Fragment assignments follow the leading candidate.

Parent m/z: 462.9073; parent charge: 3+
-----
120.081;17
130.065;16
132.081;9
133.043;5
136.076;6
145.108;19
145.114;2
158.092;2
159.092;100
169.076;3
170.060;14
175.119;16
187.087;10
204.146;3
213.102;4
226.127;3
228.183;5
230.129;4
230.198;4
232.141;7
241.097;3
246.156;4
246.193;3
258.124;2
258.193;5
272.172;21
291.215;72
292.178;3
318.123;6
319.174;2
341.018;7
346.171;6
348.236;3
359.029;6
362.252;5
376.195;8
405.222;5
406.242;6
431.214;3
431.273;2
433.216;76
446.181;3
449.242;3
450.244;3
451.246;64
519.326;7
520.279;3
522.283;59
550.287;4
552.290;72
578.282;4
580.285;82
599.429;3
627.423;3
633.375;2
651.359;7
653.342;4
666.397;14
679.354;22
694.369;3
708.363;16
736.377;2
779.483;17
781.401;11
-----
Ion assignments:
291.215: y1 +K(+144.10)
451.246: y2 +C(+57.02)
226.127: y2++
522.283: y3 +A
708.363: y4 +W
232.141: b1 +(+144.10)-S
319.174: b2 +S
376.195: b3 +G
433.216: b4 +G
580.285: b5 +F
679.354: b6 +V
346.171: y4-NH3++
204.146: a1
405.222: a4
552.290: a5
651.359: a6
230.129: internal-WA-CO
258.124: internal-WA
120.081: Imm-F
133.043: Imm-C(cam)
159.092: Imm-W
145.108: intact tag
Possible peptides:
1. (+144.10)-SSGGFVWAC(+57.02)K(+144.10)	secure, 99%
Modified residues: an iTRAQ 4-plex tag on the N-terminus, carbamidomethylation on C9 and an iTRAQ 4-plex tag on K10 | Theoretical neutral mass: 1385.7005 Da | Error: -0.3 ppm | Bond coverage: 9 of 9 | Protein match: Isocitrate dehydrogenase [NADP], mitochondrial (Idh2, P54071) | Organism: Mus musculus | Observed mass: 1385.700 Da | Order not shown by the fragments: none

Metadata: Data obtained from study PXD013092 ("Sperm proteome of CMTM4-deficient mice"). The sample was prepared from Mus musculus. Experimental condition: material: sperm; itraq mix: Cmtm4 knockout and wild type. The peptides result from digestion with trypsin. Recorded on Q Exactive.